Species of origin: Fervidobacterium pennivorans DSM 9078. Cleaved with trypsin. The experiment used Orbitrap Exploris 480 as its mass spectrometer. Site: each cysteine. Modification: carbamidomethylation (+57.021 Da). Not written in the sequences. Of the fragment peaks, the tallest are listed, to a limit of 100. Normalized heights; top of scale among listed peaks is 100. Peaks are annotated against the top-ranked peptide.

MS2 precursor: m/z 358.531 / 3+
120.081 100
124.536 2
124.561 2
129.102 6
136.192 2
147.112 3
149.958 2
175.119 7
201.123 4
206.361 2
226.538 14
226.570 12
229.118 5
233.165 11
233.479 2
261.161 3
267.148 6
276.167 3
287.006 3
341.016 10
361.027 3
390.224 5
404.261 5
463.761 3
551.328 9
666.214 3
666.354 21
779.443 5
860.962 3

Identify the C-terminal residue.
Arginine, symbol R.

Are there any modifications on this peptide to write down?
The answer is no.

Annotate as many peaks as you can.
y1 175.12; y3 404.26; y4 551.33; y4(2+) 276.17; y5 666.35; y6 779.44; y6(2+) 390.22; y7(2+) 463.76; a2 267.15; internal LD-28 201.12; internal LD 229.12; internal FL-28 233.17; internal FL 261.16; imm. F 120.08

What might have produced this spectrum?
FFLDFTKR (99%)